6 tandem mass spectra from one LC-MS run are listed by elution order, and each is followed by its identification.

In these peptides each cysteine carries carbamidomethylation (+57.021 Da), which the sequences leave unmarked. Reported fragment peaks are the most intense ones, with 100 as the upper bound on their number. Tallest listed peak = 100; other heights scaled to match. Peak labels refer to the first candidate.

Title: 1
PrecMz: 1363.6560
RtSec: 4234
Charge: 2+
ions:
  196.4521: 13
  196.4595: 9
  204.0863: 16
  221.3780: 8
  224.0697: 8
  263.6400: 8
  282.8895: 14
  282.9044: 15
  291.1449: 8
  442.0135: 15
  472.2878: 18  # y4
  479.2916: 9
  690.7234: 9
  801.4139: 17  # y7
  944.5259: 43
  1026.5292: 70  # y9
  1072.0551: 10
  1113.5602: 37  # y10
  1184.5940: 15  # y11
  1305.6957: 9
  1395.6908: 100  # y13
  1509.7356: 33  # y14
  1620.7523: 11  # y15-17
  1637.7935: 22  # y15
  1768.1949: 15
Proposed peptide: VEISNDSSSGIQNPNASPQTNNPLSR
How sure: strong
Modified residues: none
Formula: C110H180N36O45
Intensity explained: 61%
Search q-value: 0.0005

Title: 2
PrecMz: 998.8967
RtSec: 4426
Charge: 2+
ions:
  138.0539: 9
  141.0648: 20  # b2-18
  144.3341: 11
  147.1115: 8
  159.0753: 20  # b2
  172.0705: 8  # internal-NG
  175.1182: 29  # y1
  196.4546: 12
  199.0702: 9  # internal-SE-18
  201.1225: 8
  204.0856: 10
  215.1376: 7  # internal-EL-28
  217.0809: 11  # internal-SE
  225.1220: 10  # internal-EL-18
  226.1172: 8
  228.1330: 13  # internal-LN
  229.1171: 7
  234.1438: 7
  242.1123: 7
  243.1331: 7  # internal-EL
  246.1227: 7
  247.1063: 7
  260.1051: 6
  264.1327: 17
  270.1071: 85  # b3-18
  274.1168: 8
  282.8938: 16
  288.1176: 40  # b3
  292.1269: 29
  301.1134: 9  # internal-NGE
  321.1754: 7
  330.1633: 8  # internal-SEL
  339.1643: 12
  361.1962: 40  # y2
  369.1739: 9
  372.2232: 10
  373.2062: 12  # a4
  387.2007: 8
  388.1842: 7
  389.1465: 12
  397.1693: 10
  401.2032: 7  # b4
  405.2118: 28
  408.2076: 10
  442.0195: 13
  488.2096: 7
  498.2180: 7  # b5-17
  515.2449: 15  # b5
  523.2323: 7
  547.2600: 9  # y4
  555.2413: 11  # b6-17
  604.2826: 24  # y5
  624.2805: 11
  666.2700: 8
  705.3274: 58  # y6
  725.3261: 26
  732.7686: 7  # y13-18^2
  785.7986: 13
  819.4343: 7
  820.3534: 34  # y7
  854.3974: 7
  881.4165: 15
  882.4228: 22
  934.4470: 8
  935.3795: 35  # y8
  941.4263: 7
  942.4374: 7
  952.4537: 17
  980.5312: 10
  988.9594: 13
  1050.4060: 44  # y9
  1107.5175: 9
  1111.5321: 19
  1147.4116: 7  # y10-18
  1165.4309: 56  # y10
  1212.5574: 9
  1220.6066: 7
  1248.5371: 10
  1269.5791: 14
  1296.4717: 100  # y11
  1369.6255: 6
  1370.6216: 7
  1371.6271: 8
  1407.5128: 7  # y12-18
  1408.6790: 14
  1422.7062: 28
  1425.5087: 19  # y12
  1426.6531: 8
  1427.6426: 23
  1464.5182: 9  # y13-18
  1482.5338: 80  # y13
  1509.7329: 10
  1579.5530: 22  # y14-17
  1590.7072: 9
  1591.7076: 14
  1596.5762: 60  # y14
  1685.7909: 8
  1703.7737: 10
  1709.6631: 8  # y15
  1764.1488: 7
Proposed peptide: ASELNGEMDDDDTGGEWR
How sure: very strong
Modified residues: none
Formula: C79H117N23O36S
Intensity explained: 57%
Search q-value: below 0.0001
Probable second peptide in the scan: QYLYGTGCVAGVTTDSSSK/2 at m/z 997.46, with 147.1115 [y1], 234.1438 [y2], 292.1269 [b2], 321.1754 [y3], 405.2118 [b3], 408.2076 [y4], 523.2323 [y5], 624.2805 [y6], 725.3261 [y7], 881.4165 [y9], 952.4537 [y10], 1269.5791 [b12], 1369.6255 [y14]

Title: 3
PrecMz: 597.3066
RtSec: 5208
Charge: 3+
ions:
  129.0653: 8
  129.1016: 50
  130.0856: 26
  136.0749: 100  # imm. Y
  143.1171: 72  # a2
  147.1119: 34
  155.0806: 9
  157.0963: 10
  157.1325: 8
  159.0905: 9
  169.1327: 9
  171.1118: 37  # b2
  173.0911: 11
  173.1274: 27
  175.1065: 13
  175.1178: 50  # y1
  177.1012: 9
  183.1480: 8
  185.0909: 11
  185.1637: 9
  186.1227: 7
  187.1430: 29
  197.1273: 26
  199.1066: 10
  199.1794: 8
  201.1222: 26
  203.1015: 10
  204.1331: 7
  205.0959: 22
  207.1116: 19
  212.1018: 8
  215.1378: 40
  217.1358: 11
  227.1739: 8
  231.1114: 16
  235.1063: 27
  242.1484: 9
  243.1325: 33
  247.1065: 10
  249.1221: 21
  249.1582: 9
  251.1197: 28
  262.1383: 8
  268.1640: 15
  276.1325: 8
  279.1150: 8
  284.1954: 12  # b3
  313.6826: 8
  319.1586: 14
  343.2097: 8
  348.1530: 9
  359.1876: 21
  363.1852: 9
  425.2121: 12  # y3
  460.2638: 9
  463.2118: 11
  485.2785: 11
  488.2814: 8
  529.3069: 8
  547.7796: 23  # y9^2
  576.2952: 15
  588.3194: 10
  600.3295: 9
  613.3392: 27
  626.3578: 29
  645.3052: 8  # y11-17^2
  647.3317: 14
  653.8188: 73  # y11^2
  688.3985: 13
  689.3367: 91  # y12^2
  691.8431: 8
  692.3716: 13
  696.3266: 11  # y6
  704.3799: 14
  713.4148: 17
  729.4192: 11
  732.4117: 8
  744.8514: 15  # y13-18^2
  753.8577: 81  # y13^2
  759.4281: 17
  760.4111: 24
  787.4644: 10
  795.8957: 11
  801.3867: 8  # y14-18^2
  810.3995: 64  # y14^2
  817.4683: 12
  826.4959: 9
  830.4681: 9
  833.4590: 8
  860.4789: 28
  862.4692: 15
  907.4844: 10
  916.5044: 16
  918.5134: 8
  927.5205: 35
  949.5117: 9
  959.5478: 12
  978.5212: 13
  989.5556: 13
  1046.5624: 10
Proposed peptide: GILEAPDRLEAAESYR
How sure: very strong
Modified residues: none
Formula: C77H124N22O27
Intensity explained: 34%
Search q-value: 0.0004
Probable second peptide in the scan: RNTIQFTPTQIEAIR/3 at m/z 596.66, with 485.2785 [b4], 488.2814 [y4], 613.3392 [b5], 729.4192 [y6], 830.4681 [y7], 927.5205 [y8]

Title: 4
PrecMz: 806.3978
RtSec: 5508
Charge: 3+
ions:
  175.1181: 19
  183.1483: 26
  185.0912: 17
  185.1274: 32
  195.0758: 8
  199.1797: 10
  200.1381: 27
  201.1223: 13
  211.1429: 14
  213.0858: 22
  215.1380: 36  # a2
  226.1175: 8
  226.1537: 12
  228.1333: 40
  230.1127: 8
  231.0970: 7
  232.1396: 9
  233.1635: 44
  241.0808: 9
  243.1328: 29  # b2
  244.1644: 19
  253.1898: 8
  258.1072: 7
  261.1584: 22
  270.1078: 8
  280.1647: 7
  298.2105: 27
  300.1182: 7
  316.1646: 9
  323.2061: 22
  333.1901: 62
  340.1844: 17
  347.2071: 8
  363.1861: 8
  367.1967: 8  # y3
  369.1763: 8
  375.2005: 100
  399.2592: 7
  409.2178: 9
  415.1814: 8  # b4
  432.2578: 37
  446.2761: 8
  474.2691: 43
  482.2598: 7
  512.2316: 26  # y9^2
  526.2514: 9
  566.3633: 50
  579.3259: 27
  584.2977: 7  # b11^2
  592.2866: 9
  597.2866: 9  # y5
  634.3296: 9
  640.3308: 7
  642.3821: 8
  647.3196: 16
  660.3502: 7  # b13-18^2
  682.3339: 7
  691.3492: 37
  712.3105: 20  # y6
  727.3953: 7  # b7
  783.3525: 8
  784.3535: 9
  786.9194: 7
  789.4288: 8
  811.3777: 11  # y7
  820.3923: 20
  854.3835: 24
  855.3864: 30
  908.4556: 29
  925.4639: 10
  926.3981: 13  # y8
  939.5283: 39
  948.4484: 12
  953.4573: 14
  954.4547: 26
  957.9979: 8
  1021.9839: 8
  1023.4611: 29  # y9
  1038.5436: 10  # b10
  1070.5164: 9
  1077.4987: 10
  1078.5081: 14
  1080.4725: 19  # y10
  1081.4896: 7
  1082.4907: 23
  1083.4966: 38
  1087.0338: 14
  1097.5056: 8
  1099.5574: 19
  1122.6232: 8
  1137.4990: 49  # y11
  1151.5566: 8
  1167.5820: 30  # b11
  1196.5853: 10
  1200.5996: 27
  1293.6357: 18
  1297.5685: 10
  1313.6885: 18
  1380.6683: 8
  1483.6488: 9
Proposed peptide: IEGDIKAPDVEIGGPDVDTEGYK
How sure: very strong
Modified residues: none
Formula: C105H165N25O40
Intensity explained: 18%
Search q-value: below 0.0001
Probable second peptide in the scan: ETSPIEVAEQYSEK/2 at m/z 805.38, with 231.0970 [b2], 363.1861 [y3], 526.2514 [y4], 783.3525 [y6], 854.3835 [y7], 953.4573 [y8], 1082.4907 [y9]

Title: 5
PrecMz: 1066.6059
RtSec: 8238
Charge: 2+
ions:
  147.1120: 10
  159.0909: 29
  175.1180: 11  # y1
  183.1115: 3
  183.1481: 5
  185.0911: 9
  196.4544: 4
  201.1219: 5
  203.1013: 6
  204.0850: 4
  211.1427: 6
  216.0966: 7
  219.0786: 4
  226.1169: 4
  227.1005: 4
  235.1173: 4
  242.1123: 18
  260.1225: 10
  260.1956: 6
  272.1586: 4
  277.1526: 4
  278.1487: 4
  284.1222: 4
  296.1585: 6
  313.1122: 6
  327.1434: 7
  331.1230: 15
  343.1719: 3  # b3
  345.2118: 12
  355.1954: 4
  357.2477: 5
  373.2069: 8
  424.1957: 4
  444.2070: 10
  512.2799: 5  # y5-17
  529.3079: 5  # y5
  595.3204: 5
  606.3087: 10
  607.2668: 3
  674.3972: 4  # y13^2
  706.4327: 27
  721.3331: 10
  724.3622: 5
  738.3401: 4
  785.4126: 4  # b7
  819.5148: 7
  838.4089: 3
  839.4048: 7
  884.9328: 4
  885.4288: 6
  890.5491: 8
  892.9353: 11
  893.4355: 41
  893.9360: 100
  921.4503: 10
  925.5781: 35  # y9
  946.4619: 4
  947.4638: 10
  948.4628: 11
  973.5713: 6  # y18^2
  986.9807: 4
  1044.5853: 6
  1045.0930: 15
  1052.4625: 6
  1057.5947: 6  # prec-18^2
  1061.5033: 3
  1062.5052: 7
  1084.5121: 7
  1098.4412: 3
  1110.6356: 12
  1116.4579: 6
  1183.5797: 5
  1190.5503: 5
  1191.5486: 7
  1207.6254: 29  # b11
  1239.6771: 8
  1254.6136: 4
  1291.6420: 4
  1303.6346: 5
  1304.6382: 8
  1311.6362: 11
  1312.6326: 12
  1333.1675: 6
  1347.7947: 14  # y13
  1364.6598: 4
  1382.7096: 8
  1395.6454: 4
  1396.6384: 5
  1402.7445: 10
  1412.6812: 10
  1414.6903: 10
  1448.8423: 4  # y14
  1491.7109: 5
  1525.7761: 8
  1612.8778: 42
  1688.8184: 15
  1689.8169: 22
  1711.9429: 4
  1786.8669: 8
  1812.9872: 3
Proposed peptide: GERELVTPPLDGIILPGVTR
How sure: strong
Modified residues: none
Formula: C95H162N26O29
Intensity explained: 13%
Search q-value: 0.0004
Probable second peptide in the scan: TTGIVM[Oxidation]DSGDGVTHTVPIYEGYALPHAILR/3 at m/z 1067.21, with 203.1013 [b2], 260.1225 [b3], 373.2069 [b4], 706.4327 [y6], 819.5148 [y7], 890.5491 [y8], 1110.6356 [y10], 1239.6771 [y11], 1402.7445 [y12], 1612.8778 [y14], 1711.9429 [y15], 1812.9872 [y16]

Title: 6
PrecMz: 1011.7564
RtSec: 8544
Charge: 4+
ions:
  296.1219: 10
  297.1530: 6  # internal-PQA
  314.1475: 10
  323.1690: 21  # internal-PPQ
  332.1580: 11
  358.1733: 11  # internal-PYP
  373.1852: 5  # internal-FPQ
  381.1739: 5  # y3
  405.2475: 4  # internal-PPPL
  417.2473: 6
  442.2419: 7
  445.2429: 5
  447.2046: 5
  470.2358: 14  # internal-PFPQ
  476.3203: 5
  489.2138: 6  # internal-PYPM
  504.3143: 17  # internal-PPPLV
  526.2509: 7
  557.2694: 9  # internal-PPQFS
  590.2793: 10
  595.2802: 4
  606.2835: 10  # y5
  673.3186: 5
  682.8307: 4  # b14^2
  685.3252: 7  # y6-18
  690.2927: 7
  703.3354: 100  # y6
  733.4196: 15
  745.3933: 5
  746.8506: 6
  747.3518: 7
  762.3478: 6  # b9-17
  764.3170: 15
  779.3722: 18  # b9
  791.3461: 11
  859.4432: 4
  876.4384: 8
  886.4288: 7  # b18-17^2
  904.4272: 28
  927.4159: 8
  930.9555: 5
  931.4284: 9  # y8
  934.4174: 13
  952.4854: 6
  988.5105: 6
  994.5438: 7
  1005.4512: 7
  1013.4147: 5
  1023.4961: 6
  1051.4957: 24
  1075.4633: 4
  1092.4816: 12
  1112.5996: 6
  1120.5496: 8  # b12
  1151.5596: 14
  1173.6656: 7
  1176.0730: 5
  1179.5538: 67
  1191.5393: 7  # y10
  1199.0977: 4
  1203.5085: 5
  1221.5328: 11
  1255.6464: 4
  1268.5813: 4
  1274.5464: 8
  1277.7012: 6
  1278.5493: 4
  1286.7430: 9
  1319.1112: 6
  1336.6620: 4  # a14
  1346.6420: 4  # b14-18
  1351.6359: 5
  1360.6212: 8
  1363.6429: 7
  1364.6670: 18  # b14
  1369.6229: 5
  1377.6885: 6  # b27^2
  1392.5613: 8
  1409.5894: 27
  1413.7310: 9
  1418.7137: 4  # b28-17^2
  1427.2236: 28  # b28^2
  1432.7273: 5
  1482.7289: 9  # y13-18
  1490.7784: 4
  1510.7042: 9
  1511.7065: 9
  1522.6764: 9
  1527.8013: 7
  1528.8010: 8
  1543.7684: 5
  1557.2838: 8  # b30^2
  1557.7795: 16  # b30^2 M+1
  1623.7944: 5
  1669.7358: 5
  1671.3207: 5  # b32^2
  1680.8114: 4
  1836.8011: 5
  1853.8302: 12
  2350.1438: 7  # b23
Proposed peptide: VGAQTGAGHPPFPFPQAQAPQQHPPPLVPYPMPPQFSQ
How sure: strong
Modified residues: none
Formula: C189H271N49O49S
Intensity explained: 38%
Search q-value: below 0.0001

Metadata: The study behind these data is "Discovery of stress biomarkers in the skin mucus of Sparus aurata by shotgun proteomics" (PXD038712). The sample analysed here came from Sparus aurata. Protein digestion was performed with trypsin. Recorded on Q Exactive.